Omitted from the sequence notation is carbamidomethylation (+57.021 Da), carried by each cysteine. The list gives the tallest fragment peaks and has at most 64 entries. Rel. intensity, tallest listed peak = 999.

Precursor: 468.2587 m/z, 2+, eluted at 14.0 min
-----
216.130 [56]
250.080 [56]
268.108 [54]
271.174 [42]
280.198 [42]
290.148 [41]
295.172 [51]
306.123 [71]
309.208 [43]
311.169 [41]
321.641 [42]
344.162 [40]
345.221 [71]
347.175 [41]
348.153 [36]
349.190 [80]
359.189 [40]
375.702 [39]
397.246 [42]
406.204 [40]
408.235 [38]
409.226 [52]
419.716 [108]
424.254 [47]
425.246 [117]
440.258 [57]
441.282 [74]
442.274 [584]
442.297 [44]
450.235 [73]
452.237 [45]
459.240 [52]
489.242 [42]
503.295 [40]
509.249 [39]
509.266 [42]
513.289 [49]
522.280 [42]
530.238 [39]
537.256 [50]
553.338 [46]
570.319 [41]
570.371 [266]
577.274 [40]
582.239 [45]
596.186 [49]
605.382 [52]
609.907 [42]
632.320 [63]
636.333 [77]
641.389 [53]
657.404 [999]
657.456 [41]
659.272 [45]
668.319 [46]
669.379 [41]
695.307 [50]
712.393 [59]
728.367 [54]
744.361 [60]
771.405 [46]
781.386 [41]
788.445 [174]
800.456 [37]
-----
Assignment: FMSKPLGR
Reliability: 0.99
Modified residues: none
Elemental formula: C42H70N12O10S
Precursor error: -3.2 ppm
Share of listed intensity explained: 47%
Cleavages seen: 5 of 7
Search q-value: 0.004
What each peak is: 657.404 -> y6 | 442.274 -> y4 | 570.371 -> y5 | 788.445 -> y7 | 425.246 -> y4-NH3 | 345.221 -> y3 | 744.361 -> b7-NH3 | 771.405 -> y7-NH3 | 553.338 -> y5-NH3 | 347.175 -> MSK internal

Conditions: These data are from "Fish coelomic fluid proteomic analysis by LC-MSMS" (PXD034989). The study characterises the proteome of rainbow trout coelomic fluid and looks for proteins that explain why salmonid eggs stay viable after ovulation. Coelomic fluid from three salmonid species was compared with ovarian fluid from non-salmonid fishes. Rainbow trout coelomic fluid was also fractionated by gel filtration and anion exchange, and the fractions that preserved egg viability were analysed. Proteolysis: trypsin. Recorded on timsTOF Pro.